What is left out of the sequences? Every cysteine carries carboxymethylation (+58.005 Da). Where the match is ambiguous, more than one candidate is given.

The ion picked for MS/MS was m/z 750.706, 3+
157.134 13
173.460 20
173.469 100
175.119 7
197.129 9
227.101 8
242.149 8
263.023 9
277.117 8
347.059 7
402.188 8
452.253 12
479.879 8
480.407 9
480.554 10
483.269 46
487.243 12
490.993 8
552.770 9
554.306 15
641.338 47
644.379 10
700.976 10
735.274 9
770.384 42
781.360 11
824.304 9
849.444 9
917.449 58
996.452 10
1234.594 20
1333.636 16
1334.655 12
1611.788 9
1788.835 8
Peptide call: ALGSAIDYTVENVFESAPNPR
Estimated confidence: 90%
Modified residues: none
Monoisotopic mass: 2249.0964 Da
Matched intensity: 43%
Cleavages seen: 8 of 20
Measured neutral mass: 2249.096 Da
Residues whose order the peaks leave open: A1-G3, S4-N12, P18-P20
Assigned peaks:
* 175.119 = y1 +R
* 483.269 = y4 +PNP
* 554.306 = y5 +A
* 641.338 = y6 +S
* 770.384 = y7 +E
* 917.449 = y8 +F
* 242.149 = b3 +ALG
* 1234.594 = b12
* 157.134 = a2
* 277.117 = internal-FE

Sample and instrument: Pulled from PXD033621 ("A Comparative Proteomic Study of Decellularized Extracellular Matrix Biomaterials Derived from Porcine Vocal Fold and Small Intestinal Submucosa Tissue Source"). The sample was obtained from Sus scrofa. The protease used was trypsin. Spectra from Orbitrap Fusion.